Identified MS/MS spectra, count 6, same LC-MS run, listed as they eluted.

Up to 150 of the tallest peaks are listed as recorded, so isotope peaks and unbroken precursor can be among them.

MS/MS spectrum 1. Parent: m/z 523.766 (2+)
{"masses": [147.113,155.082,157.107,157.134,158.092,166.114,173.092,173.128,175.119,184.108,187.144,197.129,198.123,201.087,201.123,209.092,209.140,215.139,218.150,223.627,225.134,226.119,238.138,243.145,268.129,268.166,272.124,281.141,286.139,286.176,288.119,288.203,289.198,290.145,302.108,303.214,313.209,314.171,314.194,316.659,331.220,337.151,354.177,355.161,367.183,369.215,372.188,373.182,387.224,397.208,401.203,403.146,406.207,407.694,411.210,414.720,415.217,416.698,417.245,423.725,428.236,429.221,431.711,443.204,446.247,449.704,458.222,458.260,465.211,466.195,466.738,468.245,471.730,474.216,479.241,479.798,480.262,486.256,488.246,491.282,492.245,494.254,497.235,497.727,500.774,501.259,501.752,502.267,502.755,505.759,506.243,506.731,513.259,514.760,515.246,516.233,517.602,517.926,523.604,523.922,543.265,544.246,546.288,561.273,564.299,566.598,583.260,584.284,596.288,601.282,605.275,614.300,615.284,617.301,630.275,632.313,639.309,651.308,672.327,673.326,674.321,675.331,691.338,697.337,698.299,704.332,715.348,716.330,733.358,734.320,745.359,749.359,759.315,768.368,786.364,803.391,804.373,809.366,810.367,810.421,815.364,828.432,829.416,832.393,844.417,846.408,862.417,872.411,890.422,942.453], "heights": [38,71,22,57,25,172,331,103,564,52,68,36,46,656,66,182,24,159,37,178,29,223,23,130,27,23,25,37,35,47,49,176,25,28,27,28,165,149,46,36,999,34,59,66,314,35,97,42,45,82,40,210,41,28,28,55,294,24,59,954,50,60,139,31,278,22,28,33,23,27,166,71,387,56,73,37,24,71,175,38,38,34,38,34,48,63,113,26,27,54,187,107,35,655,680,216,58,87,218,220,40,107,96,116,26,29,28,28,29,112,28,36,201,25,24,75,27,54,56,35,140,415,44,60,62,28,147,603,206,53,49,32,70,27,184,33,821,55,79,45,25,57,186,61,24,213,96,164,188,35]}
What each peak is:
m/z 175.12: y1
m/z 331.22: y2
m/z 446.25: y3
m/z 561.27: y4
m/z 281.14: y4^2+
m/z 632.31: y5
m/z 316.66: y5^2+
m/z 733.36: y6
m/z 367.18: y6^2+
m/z 423.73: y7^2+
m/z 488.25: y8^2+
m/z 201.09: b2
m/z 314.17: b3
m/z 415.22: b4
m/z 486.26: b5
m/z 601.28: b6
m/z 872.41: b8
m/z 157.11: y1-H2O
m/z 158.09: y1-NH3
m/z 313.21: y2-H2O
m/z 314.19: y2-NH3
m/z 428.24: y3-H2O
m/z 429.22: y3-NH3
m/z 543.27: y4-H2O
m/z 544.25: y4-NH3
m/z 614.30: y5-H2O
m/z 615.28: y5-NH3
m/z 715.35: y6-H2O
m/z 716.33: y6-NH3
m/z 828.43: y7-H2O
m/z 829.42: y7-NH3
m/z 414.72: y7-H2O^2+
m/z 479.24: y8-H2O^2+
m/z 397.21: b4-H2O
m/z 468.25: b5-H2O
m/z 698.30: b7-H2O
m/z 173.09: a2
m/z 286.18: a3
m/z 387.22: a4
m/z 458.26: a5
m/z 844.42: a8
m/z 514.76: p-H2O^2+
m/z 515.25: p-NH3^2+
m/z 187.14: internal IT-CO
m/z 197.13: internal IT-H2O
m/z 215.14: internal IT
m/z 288.12: internal TAD
m/z 401.20: internal ITAD
m/z 403.15: internal TADD
Top hit: AEITADDRR
Estimated probability: 99%
Alternatives: none close
Theoretical neutral mass: 1045.5152 Da
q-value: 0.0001
Protein: Uncharacterized protein (TGME49_305610, S8GG32)
Protein positions: 398-406

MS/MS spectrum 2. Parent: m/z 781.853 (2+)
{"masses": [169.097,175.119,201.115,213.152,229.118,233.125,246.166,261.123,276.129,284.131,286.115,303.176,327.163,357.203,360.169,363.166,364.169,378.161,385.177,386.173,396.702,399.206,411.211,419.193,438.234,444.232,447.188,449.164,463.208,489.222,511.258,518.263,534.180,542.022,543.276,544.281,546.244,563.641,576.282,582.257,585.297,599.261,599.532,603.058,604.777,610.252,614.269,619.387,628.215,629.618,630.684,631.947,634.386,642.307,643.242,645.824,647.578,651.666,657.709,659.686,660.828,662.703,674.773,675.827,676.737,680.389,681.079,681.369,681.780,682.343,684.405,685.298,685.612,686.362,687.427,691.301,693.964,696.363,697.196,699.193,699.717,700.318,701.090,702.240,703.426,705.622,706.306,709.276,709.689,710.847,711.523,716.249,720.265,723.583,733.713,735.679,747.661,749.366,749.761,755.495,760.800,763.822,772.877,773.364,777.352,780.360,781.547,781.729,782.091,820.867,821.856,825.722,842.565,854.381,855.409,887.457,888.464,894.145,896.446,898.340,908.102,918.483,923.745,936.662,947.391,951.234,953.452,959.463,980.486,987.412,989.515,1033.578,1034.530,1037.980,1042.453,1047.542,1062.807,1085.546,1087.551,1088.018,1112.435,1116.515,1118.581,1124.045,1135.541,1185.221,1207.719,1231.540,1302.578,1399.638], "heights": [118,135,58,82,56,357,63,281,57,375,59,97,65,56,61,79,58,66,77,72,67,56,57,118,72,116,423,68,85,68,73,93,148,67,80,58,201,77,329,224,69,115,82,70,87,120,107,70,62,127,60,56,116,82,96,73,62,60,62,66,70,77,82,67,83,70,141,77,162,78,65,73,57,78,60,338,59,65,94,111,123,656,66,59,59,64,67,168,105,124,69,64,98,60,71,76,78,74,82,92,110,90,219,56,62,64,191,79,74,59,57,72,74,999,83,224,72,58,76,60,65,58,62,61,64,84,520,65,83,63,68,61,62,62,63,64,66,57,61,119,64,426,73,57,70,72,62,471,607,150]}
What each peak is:
m/z 175.12: y1
m/z 303.18: y3
m/z 463.21: y4
m/z 854.38: y7
m/z 953.45: y8
m/z 1116.52: y9
m/z 1231.54: y10
m/z 1302.58: y11
m/z 1399.64: y12
m/z 700.32: y12^2+
m/z 261.12: b2
m/z 447.19: b4
m/z 610.25: b5
m/z 987.41: b8
m/z 233.13: a2
m/z 419.19: a4
m/z 582.26: a5
m/z 169.10: internal PA
m/z 229.12: internal DL
Top hit: YPADYVYDLC(cam)GAR
Estimated probability: 99%
Alternatives: none close
Theoretical neutral mass: 1561.6871 Da
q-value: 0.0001
Protein: Corepressor complex CRC230 (CRC230, S8EVD3)
Protein positions: 961-973

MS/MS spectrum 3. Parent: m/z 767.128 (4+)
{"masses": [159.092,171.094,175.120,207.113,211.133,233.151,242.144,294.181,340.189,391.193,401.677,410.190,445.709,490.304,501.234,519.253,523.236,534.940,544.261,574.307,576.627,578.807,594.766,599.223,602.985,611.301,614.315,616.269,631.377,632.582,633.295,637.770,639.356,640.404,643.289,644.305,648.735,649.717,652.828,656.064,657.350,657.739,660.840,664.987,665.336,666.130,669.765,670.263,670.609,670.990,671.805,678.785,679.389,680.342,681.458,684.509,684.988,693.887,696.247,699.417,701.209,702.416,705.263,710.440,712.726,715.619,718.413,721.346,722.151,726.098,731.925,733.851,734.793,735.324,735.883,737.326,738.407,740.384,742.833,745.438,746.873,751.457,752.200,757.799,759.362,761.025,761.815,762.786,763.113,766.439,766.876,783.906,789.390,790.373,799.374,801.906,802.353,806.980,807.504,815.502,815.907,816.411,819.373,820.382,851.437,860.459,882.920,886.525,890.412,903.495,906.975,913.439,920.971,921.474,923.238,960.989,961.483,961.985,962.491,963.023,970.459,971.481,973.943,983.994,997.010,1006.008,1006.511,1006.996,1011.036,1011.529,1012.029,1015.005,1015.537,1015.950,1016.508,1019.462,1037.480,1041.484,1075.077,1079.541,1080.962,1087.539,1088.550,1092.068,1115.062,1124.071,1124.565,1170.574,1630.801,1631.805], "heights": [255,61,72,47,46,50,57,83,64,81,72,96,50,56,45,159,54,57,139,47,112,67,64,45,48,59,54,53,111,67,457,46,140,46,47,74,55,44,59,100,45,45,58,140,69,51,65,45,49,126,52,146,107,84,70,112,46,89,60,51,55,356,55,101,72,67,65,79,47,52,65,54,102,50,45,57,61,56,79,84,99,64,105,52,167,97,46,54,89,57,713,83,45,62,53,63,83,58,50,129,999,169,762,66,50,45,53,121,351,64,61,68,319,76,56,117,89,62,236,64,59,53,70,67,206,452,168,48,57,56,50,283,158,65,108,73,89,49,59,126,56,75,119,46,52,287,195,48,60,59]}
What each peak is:
m/z 175.12: y1
m/z 391.19: y3
m/z 519.25: y4
m/z 633.30: y5
m/z 819.37: y6
m/z 410.19: y6^2+
m/z 890.41: y7
m/z 445.71: y7^2+
m/z 1037.48: y8
m/z 759.36: b13^2+
m/z 1630.80: b14
m/z 815.91: b14^2+
m/z 576.63: b15^3+
m/z 920.97: b16^2+
m/z 614.32: b16^3+
m/z 1015.01: b18^2+
m/z 1088.55: b19^2+
m/z 1124.07: b20^2+
m/z 501.23: y4-H2O
m/z 616.27: y5-NH3
m/z 802.35: y6-NH3
m/z 401.68: y6-NH3^2+
m/z 1019.46: y8-H2O
m/z 962.49: b17-H2O^2+
m/z 1006.01: b18-H2O^2+
m/z 1079.54: b19-H2O^2+
m/z 1115.06: b20-H2O^2+
m/z 159.09: immonium W
m/z 816.41: b14^2+ isotope
m/z 820.38: y6 isotope
m/z 921.47: b16^2+ isotope
m/z 1006.51: b18-H2O^2+ isotope
m/z 1124.57: b20^2+ isotope
m/z 1631.81: b14 isotope
Top hit: LTNRPSTSTQM(ox)HFLPLTSFAWNQTDR
Estimated probability: 90%
Alternatives: none close
Theoretical neutral mass: 3064.4825 Da
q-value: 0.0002
Protein: SGS domain-containing protein (TGME49_305820, A0A125YLY5)
Protein positions: 91-116

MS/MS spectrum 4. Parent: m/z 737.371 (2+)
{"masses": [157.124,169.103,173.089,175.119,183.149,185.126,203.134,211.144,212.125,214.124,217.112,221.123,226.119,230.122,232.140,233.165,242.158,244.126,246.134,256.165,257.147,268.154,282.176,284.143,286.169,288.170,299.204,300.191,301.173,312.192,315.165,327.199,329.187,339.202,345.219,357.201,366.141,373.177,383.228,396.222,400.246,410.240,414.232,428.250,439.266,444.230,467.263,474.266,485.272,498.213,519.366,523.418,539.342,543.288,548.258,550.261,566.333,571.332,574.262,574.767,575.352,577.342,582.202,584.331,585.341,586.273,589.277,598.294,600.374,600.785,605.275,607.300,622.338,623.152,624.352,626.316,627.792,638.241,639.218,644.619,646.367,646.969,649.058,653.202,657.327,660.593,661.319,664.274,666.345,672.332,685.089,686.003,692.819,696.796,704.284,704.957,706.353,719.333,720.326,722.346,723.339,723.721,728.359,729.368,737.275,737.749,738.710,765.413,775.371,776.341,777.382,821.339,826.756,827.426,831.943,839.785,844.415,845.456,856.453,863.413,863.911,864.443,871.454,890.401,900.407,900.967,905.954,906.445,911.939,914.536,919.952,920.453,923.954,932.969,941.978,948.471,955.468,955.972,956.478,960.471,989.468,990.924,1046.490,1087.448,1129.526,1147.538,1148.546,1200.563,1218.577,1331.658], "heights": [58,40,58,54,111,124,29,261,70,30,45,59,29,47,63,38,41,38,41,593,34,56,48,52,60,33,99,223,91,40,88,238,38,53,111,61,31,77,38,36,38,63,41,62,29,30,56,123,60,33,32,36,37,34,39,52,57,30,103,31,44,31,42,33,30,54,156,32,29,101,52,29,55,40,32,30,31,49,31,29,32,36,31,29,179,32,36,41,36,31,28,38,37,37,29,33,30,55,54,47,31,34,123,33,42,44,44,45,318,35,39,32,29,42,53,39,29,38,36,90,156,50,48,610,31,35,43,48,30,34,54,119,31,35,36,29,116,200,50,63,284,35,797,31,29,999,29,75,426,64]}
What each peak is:
m/z 175.12: y1
m/z 232.14: y2
m/z 474.27: y4
m/z 775.37: y6
m/z 890.40: y7
m/z 989.47: y8
m/z 1046.49: y9
m/z 1147.54: y10
m/z 1218.58: y11
m/z 1331.66: y12
m/z 256.17: b3
m/z 327.20: b4
m/z 428.25: b5
m/z 485.27: b6
m/z 1129.53: b11
m/z 1200.56: y11-H2O
m/z 600.79: y11-H2O^2+
m/z 657.33: y12-H2O^2+
m/z 410.24: b5-H2O
m/z 467.26: b6-H2O
m/z 566.33: b7-H2O
m/z 728.36: p-H2O^2+
m/z 1148.55: y10 isotope
Top hit: AALATGVDWDELGR
Estimated probability: 99%
Alternatives: none close
Theoretical neutral mass: 1472.7260 Da
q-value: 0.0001
Protein: Signal peptidase (TGME49_214090, S8EZH5)
Protein positions: 532-545

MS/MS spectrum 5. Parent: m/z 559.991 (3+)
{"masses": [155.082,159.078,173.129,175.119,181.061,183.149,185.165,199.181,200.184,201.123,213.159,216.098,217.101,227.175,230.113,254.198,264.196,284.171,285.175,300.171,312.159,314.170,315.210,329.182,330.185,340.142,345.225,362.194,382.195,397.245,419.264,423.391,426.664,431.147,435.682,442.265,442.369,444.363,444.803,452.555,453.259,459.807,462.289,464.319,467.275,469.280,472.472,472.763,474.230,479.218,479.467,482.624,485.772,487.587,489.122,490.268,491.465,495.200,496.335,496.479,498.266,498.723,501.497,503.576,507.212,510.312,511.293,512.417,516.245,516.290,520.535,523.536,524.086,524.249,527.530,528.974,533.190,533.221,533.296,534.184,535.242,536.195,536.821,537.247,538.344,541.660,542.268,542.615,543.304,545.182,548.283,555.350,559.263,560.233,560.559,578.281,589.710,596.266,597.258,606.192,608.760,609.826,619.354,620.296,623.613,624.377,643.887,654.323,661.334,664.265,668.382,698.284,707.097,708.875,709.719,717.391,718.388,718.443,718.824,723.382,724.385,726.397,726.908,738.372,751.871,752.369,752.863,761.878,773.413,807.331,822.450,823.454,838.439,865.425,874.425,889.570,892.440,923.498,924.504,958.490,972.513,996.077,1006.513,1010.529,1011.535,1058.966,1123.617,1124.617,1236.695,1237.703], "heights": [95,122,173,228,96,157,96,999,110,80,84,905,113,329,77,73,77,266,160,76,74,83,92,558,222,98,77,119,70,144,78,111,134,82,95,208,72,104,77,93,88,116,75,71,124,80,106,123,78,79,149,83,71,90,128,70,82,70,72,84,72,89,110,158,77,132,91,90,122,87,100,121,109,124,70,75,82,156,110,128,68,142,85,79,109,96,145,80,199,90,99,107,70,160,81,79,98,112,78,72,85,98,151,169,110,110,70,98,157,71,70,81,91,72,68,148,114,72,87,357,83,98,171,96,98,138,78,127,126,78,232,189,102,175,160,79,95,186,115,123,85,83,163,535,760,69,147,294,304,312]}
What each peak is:
m/z 284.17: y2
m/z 723.38: y5
m/z 362.19: y5^2+
m/z 822.45: y6
m/z 923.50: y7
m/z 1010.53: y8
m/z 1123.62: y9
m/z 1236.70: y10
m/z 726.40: y12^2+
m/z 227.18: b2
m/z 442.27: b4
m/z 555.35: b5
m/z 717.39: y12-H2O^2+
m/z 199.18: a2
m/z 329.18: internal ISQ
m/z 200.18: a2 isotope
m/z 330.19: internal ISQ isotope
m/z 724.39: y5 isotope
m/z 823.45: y6 isotope
m/z 924.50: y7 isotope
m/z 1237.70: y10 isotope
Top hit: IISQLLSTVYYLHK
Estimated probability: 99%
Alternatives: none close
Theoretical neutral mass: 1676.9501 Da
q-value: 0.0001
Protein: non-specific serine/threonine protein kinase (TGRH88_047930, A0A7J6K188)
Protein positions: 1635-1648

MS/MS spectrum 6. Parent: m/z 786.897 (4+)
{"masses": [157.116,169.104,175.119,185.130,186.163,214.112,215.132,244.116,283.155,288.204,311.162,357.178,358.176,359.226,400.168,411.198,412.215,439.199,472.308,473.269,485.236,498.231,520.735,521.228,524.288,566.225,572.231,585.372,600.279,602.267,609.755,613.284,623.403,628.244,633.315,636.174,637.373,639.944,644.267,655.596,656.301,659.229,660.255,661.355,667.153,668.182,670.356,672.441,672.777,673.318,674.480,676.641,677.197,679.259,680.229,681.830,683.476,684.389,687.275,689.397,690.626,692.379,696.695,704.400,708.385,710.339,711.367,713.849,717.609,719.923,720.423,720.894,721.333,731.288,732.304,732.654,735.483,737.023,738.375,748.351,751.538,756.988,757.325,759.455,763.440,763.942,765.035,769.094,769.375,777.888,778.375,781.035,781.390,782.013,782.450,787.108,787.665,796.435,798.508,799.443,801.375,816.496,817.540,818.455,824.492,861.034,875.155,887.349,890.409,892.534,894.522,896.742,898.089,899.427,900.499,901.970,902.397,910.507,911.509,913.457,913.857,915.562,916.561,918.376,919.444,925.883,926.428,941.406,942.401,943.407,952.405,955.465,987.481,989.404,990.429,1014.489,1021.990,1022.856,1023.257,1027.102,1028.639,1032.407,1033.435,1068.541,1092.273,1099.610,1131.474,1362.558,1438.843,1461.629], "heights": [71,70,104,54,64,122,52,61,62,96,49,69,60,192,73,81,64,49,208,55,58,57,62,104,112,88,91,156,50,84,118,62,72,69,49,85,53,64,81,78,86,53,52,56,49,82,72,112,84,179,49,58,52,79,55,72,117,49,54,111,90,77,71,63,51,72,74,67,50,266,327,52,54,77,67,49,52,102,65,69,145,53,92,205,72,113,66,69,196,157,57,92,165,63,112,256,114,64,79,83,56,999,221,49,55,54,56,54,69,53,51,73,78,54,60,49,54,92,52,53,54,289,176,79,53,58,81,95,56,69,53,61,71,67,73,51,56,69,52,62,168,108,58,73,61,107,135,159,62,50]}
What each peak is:
m/z 175.12: y1
m/z 288.20: y2
m/z 672.44: y6
m/z 816.50: y8
m/z 915.56: y9
m/z 1028.64: y10
m/z 1438.84: y16
m/z 719.92: y16^2+
m/z 763.44: y17^2+
m/z 485.24: b6
m/z 1032.41: b12
m/z 1131.47: b13
m/z 1362.56: b16
m/z 1461.63: b17
m/z 411.20: internal PGGAGA
m/z 720.42: y16^2+ isotope
m/z 763.94: y17^2+ isotope
m/z 916.56: y9 isotope
Top hit: AAAPSSGAGDSC(cam)VSSGVSASPGGAGALVGSSLLALR
Estimated probability: 90%
Alternatives: none close
Theoretical neutral mass: 3143.5517 Da
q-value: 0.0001
Protein: AP2 domain transcription factor AP2XI-2 (AP2XI2, A0A125YJB8)
Protein positions: 1760-1795

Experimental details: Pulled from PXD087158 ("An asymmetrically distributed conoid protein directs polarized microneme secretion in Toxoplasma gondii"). The sample was prepared from Toxoplasma gondii ME49. Proximity-labelling proteomics in Toxoplasma gondii to map protein neighbourhoods of the inner conoid. CF5-TurboID samples were compared with cytosolic TurboID controls, and N- and C-terminal ICAT TurboID fusions were compared with matching controls, with two to three biological replicates each. The protease used was trypsin.